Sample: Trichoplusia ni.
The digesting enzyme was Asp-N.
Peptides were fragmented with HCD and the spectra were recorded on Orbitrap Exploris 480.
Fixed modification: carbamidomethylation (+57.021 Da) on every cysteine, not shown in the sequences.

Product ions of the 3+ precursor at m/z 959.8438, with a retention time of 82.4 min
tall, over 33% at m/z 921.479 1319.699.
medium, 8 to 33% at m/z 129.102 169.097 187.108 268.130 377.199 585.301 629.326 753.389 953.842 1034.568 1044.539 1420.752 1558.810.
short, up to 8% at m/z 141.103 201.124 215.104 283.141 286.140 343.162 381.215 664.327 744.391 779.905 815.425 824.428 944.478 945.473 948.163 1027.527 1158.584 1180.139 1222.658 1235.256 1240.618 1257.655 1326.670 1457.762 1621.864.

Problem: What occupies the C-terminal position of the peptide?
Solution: Arginine (R)

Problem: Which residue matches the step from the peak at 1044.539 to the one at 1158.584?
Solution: Taking the difference yields 114.045, in agreement with asparagine (N), residue mass 114.043.

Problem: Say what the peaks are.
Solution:
585.301  y5
753.389  y7 +PA
377.199  y7²⁺
824.428  y8 +A
921.479  y9 +P
1034.568  y10 +L
1222.658  y12 +ST
1319.699  y13 +P
1420.752  y14 +T
215.104  b2 +DV
744.391  b7
945.473  b10 +SGG
1044.539  b11 +V
1158.584  b12 +N
1257.655  b13 +V
629.326  b13²⁺
1457.762  b15 +SI
1558.810  b16 +T
779.905  b16²⁺
1240.618  b13-NH3
1326.670  b14-H2O
664.327  b14-NH3²⁺
187.108  a2
953.842  prec-H2O³⁺
141.103  PA-CO internal
169.097  PA internal
201.124  SI internal
268.130  TPS-H2O internal
286.140  TPS internal

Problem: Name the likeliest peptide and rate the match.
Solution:
  DVSSKLNSGGVNVSITPSTLPAPAPESPR [fairly confident]

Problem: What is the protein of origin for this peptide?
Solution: Transcriptional repressor p66-alpha-like (LOC113506359, A0A7E5WXV9), residues 94 to 122.